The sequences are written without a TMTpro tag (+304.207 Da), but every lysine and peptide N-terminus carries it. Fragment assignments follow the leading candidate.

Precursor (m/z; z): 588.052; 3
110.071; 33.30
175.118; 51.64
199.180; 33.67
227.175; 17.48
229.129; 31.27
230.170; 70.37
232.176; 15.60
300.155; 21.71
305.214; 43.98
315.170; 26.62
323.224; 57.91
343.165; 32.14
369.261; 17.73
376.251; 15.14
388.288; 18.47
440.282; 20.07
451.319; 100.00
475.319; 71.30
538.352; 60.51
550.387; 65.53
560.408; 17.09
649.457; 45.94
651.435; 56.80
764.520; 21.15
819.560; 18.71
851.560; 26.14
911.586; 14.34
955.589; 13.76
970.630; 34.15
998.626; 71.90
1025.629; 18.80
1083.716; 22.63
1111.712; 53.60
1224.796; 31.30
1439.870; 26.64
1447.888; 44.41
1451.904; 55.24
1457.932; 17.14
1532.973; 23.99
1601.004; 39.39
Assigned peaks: 451.319 [y1], 538.352 [y2], 651.435 [y3], 764.520 [y4], 911.586 [y5], 1025.629 [y6], 369.261 [b1^2+], 851.560 [b2], 998.626 [b3], 1111.712 [b4], 1224.796 [b5], 970.630 [a3], 1083.716 [a4], 305.214 [whole tag]
Assignment: KNFILSK - 0.99
Mods: only the fixed ones
Calculated mass: 1761.1334 Da
Explained intensity: 39%
Backbone bonds with an ion: 6 of 6
Protein match: E3 ubiquitin-protein ligase RNF114 (Rnf114, Q9ET26)
Protein positions: 97-103
Protein's organism: Mus musculus
Precursor neutral mass: 1761.134 Da
Stretches of unproven order: none

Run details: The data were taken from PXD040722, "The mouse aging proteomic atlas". Organism(s): Mus musculus. Conditions of this sample: strain: C57BL/6J; genotype: wild type; mixed in run: ages 6, 15, 24 and 30 months. Proteins were proteolysed with trypsin. These spectra were measured on Orbitrap Fusion Lumos.